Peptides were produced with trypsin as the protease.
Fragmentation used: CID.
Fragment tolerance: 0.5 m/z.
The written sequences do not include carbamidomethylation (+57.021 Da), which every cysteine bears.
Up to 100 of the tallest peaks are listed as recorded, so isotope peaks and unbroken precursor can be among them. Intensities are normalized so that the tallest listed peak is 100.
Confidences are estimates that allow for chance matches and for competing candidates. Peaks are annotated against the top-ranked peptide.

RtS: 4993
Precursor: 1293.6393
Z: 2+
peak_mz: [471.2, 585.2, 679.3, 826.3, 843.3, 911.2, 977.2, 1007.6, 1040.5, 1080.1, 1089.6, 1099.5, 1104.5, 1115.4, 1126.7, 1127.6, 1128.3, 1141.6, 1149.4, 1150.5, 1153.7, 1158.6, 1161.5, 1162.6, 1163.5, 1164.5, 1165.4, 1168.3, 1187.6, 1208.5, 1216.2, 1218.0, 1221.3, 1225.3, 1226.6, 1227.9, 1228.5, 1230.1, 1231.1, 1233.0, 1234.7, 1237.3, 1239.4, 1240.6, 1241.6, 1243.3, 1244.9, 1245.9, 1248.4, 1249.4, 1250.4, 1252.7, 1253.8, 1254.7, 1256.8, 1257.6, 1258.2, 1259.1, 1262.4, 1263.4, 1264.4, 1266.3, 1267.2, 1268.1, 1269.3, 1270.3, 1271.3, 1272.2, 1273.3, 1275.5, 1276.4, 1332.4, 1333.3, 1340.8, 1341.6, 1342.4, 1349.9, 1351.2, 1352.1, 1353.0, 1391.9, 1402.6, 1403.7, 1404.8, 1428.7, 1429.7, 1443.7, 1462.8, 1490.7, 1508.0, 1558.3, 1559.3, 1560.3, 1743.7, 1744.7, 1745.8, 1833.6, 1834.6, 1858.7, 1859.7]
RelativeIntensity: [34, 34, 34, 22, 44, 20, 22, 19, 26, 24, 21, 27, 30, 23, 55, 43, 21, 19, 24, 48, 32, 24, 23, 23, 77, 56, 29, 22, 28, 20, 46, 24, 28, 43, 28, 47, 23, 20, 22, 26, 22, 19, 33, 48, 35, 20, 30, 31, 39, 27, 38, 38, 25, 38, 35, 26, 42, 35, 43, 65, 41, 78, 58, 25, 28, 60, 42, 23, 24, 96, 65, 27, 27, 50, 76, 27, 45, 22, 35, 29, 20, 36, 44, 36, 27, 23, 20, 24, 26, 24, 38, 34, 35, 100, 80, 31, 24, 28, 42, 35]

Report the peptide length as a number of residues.
24 amino acid residues.

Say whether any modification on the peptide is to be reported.
Modifications to report: none.

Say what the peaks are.
y4 471.2, y5 +N 585.2, y8 +NLV 911.2, y9 +E 1040.5, y10 +L 1153.7, y12 +GM 1341.6, y13 +S 1428.7, y16 +PSM 1743.7, y17 +D 1858.7, y22(2+) 1208.5, y23(2+) +G 1237.3, b8 843.3, b11 +PSM 1158.6, b8-NH3 826.3, y12+i 1342.4, y13+i 1429.7, y16+i 1744.7, y17+i 1859.7

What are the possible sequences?
LGNALMQDPSMSGMLENLVNPVQK 0.99

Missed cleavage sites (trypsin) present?
Missed cleavages: none.

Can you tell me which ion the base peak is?
At m/z 1743.7: y16, corresponding to the last 16 residues (PSMSGMLENLVNPVQK), charge 1+.